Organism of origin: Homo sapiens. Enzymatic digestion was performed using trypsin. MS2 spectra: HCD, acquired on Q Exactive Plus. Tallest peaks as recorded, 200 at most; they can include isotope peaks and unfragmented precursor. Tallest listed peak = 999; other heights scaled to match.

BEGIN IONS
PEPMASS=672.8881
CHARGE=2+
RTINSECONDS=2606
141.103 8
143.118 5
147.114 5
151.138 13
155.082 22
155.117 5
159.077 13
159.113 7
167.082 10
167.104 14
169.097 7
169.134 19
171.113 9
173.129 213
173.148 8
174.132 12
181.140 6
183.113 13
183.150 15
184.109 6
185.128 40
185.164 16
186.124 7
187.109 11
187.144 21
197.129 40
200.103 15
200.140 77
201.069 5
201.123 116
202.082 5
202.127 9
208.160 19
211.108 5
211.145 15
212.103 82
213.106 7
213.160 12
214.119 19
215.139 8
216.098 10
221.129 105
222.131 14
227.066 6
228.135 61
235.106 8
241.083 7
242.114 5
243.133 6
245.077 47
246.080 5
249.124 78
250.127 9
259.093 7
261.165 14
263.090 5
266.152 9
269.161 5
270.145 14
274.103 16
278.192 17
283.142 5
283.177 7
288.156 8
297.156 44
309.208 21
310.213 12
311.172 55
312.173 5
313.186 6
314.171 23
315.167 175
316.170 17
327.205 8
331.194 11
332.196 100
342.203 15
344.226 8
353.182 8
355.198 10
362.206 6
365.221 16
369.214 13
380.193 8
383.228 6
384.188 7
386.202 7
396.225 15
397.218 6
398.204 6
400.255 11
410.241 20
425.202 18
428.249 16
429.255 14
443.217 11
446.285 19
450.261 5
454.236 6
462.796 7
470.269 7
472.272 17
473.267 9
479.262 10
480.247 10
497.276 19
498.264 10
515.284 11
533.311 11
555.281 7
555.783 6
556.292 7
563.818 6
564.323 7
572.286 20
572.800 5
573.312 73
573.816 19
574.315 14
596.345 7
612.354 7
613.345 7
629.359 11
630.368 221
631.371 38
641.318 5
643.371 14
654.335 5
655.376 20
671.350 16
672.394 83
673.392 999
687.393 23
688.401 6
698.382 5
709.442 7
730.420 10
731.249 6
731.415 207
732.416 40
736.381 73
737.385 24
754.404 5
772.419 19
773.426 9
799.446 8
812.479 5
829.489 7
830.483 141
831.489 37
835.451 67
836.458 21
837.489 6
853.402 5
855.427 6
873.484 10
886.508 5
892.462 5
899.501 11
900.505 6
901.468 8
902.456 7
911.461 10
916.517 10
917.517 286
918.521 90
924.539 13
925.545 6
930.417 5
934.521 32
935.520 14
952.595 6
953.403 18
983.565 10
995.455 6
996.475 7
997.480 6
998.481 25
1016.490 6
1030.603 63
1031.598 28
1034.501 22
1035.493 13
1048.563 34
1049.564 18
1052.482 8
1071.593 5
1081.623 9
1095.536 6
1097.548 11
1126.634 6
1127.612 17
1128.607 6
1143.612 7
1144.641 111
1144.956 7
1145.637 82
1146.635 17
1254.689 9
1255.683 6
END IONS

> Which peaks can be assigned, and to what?
y1+ (181.140), y2+ (278.192), y4+ (446.285), y5+ (533.311), y6+ (630.368), y7+ (731.415), y8+ (830.483), y9+ (917.517), y10+ (1030.603), y11+ (1144.641), b2+ (201.123), b3+ (315.167), b4+ (428.249), b5+ (515.284), y2-NH3+ (261.165), y6-H2O+ (612.354), y6-NH3+ (613.345), y8-H2O+ (812.479), y9-H2O++ (450.261), y11-H2O+ (1126.634), y11-NH3+ (1127.612), y11-H2O++ (563.818), b2-H2O+ (183.113), b3-H2O+ (297.156), b4-H2O+ (410.241), b5-H2O+ (497.276), b6-H2O+ (596.345), a2+ (173.129), a4+ (400.255), internal-PA-CO (141.103), internal-SV-CO (159.113), internal-PA (169.097), internal-VN-CO (186.124), internal-SV (187.109), internal-NL-CO (200.140), internal-VN (214.119), internal-NL (228.135), internal-PAP (266.152), internal-SVT-H2O (270.145), internal-SVT (288.156), internal-VNL (327.205), internal-PSPA (353.182), a2+ M+1 (174.132), b2+ M+1 (202.127), b3+ M+1 (316.170), y11-H2O++ M+1 (564.323), y6+ M+1 (631.371), y7+ M+1 (732.416), y8+ M+1 (831.489), y9+ M+1 (918.521), y10+ M+1 (1031.598), y11-NH3+ M+1 (1128.607), y11+ M+1 (1145.637), y11+ M+2 (1146.635)

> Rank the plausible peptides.
TVNLSVTPSPAPR(+6.02) (prob. 90%)

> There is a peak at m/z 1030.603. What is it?
At m/z 1030.603 the ion is y10+, which denotes the last 10 residues (LSVTPSPAPR), charge 1+.

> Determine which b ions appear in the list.
b2, b3, b4 and b5.

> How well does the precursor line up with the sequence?
Error +8.3 ppm vs. calculated m/z 672.8825.